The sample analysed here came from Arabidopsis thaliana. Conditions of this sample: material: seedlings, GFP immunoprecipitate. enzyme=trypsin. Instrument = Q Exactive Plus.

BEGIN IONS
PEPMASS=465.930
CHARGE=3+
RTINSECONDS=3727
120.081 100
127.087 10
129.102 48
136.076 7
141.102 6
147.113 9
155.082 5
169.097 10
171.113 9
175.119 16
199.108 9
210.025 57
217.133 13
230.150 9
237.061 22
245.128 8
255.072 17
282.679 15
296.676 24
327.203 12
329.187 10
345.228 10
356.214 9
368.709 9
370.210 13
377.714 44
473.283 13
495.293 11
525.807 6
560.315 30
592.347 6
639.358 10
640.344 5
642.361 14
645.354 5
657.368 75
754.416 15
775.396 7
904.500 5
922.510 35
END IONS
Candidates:
1. FPTKPAPPSQAVR (99%)
Molecular formula: C64H102N18O17
Residues the ladder does not order: F1-P2, P5-A6, A11-V12
Identified fragments: immonium F = 120.081, PA-CO internal = 141.102, PA internal = 169.097, AV internal = 171.113, y1+ = 175.119, PT internal = 199.108, a2+ = 217.133, TK internal = 230.150, b2+ = 245.128, PTK internal = 327.203, y6++ = 329.187, y3+ = 345.228, y7-H2O++ = 368.709, b7++ = 370.210, y7++ = 377.714, y4+ = 473.283, PTKPA internal = 495.293, y10++ = 525.807, y5+ = 560.315, PTKPAP internal = 592.347, y6-H2O+ = 639.358, y6-NH3+ = 640.344, b6+ = 642.361, y6+ = 657.368, y7+ = 754.416, y9-H2O+ = 904.500, y9+ = 922.510